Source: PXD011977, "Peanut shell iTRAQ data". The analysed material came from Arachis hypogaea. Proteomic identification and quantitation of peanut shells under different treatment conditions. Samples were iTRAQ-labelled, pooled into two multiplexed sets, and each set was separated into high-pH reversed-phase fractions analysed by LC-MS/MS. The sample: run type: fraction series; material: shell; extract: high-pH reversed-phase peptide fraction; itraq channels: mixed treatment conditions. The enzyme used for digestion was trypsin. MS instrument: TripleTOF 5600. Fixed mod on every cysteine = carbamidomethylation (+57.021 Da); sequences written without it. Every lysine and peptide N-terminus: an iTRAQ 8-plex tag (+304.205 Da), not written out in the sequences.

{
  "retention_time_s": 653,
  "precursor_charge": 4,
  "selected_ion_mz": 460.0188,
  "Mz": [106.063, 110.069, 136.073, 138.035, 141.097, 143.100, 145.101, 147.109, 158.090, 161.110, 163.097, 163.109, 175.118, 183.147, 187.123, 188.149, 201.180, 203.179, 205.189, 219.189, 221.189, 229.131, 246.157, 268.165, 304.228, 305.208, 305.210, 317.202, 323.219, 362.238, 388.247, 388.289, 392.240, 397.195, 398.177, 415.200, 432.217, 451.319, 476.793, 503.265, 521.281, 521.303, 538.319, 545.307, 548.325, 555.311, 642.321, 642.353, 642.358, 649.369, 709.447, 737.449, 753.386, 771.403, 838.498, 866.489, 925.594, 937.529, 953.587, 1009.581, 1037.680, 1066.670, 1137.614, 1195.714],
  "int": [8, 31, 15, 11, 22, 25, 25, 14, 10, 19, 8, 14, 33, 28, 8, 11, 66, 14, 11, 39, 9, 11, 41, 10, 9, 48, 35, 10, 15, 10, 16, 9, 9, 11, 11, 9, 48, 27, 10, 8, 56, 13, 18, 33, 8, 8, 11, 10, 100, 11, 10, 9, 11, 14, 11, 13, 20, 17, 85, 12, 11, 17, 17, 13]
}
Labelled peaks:
y1 175.118
y2 246.157
y4 432.217
y5 545.307
y6 642.358
y7 771.403
b2 521.281
b3 953.587
b4 1066.670
b5 1195.714
y1-NH3 158.090
y2-NH3 229.131
y4-NH3 415.200
y7-H2O 753.386
y8-H2O 866.489
a3 925.594
int PLG 268.165
whole tag 305.210
Sequences that fit: {"TDKIEPLGEAR": 0.99}
Modifications: only the fixed ones
Molecular formula: C66[13C]14H137N21[15N]2O25
Monoisotopic mass: 1836.0566 Da
Precursor error: -5.7 ppm
Intensity explained: 43%
Cleavages seen: 8 of 10
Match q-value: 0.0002
Neutral mass: 1836.046 Da
Stretches of unproven order: T1-D2, G8-E9